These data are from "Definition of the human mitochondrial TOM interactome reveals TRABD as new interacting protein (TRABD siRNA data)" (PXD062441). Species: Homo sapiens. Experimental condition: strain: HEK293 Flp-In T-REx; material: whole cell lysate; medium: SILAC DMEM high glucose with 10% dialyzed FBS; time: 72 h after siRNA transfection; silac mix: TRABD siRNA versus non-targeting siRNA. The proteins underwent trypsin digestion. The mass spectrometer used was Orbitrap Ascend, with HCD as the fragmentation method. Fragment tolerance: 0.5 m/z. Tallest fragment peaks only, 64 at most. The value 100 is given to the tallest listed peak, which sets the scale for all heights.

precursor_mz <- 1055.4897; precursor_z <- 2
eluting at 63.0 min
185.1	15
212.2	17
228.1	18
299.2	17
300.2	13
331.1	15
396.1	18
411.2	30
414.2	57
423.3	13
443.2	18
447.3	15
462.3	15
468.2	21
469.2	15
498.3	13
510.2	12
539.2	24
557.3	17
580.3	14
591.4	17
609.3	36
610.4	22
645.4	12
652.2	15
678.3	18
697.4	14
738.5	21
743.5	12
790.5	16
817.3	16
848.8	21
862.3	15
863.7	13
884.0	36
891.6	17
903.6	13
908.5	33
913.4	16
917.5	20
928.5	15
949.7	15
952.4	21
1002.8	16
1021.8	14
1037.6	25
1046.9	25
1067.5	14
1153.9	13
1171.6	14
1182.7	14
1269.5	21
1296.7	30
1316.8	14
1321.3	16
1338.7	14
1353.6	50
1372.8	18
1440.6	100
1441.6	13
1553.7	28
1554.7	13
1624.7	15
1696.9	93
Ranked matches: {"EELNAISGPNEFAEFYNR[Label:13C(6)15N(4)]": "98%"}
Monoisotopic mass: 2108.9679 Da
Explained intensity: 35%
Taxon: Homo sapiens
Explained peaks:
y1 +R[Label:13C(6)15N(4)]	185.1
y2 +N	299.2
y3 +Y	462.3
y4 +F	609.3
y5 +E	738.5
y10	1296.7
y11 +G	1353.6
y12 +S	1440.6
y13 +I	1553.7
y14 +A	1624.7
b5	557.3
b13	1372.8
y8-H2O	1067.5
b4-H2O	468.2
b5-H2O	539.2
b6-H2O	652.2
y4-H2O or y9-H2O^2	591.4
y12 M+1	1441.6
y13 M+1	1554.7